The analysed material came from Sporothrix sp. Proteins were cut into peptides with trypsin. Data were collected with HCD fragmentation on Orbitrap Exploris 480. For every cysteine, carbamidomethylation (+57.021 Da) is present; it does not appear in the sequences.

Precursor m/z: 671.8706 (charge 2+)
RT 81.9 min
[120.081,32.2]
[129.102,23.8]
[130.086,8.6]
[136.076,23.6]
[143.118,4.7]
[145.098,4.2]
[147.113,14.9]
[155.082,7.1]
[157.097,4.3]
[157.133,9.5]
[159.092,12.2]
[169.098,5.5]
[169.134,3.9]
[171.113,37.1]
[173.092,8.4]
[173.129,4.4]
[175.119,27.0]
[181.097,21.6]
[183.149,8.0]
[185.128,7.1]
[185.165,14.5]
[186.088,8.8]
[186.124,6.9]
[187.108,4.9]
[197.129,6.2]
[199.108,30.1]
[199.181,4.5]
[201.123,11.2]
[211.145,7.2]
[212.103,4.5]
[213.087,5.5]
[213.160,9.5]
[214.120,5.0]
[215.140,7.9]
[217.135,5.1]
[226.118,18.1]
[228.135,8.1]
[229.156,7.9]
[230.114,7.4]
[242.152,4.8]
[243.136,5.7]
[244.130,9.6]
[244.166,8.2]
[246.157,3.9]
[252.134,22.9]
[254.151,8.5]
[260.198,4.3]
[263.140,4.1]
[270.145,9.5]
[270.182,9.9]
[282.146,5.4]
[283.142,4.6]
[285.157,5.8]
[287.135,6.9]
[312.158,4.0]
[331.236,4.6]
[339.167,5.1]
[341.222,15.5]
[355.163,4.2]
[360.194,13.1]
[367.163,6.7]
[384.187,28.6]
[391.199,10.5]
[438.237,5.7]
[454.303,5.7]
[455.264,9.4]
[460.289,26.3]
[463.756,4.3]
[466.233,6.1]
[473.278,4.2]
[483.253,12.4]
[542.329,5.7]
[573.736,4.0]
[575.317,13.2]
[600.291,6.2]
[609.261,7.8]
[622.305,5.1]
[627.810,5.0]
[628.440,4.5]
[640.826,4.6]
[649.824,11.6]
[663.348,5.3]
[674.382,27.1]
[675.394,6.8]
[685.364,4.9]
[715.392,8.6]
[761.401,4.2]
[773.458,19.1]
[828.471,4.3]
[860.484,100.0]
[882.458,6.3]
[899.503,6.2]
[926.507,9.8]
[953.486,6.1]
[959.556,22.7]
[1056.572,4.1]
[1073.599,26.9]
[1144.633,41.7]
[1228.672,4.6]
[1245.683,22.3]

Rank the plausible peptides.
PTANVSVVDLTAR (prob. 99%)

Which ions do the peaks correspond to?
y1 175.119
y2 246.157
y4 460.289
y5 575.317
y6 674.382
y7 773.458
y8 860.484
y9 959.556
y10 1073.599
y11 1144.633
y12 1245.683
b2 199.108
b3 270.145
b4 384.187
b5 483.253
y10-NH3 1056.572
y12-NH3 1228.672
b2-H2O 181.097
b3-H2O 252.134
b4-NH3 367.163
b5-NH3 466.233
a2 171.113
a3 242.152
a5 455.264
precursor-NH3(2+) 663.348
internal-TA-CO 145.098
internal-TA-H2O 155.082
internal-VS-H2O 169.098
internal-TA 173.092
internal-AN 186.088
internal-NV-CO 186.124
internal-VS 187.108
internal-LT-H2O 197.129
internal-NV 214.120
internal-LT 215.140
internal-ANV 285.157
internal-TAN 287.135